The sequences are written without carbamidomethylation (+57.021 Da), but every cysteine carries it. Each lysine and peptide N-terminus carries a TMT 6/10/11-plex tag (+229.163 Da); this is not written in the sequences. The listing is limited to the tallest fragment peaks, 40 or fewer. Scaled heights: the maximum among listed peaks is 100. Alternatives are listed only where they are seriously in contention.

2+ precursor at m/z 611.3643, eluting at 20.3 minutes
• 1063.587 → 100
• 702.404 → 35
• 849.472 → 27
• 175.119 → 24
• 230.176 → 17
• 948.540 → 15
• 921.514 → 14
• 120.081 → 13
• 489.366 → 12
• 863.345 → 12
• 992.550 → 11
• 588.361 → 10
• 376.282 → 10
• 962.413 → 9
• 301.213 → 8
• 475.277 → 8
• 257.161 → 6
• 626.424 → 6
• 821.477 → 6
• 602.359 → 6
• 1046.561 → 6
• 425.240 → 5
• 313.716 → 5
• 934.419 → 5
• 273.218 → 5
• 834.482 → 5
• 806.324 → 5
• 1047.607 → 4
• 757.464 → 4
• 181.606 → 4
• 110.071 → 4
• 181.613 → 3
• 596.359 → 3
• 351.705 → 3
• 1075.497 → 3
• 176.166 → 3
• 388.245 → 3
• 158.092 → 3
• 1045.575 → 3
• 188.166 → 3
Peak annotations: y1 = 175.119; y7 = 834.482; y8 = 921.514; b1 = 301.213; b2 = 388.245; b3 = 475.277; b4 = 588.361; b5 = 702.404; b6 = 849.472; b7 = 948.540; b8 = 1047.607; y1-NH3 = 158.092; y2-NH3 = 257.161; a1 = 273.218; a6 = 821.477; prec-H2O++ = 602.359; imm. F = 120.081
Ranking: {"ASSINFVVR": "high, 99%"}
PTMs: only the fixed ones; Elemental formula: C52[13C]4H93N14[15N]O15; Explained intensity: 45%; Cleavages seen: 8 of 8; Protein: Small-conductance mechanosensitive channel (mscS, P0C0S2); Location: 230-238; Organism: Escherichia coli; Specificity: one end was not made by the enzyme

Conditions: In terms of species, the sample is from Escherichia coli. Sample conditions: strain: DH5-alpha; material: cell lysate digest; medium: LB broth. Peptides were generated by digestion with trypsin. Spectra from Orbitrap Fusion, fragmentation method HCD.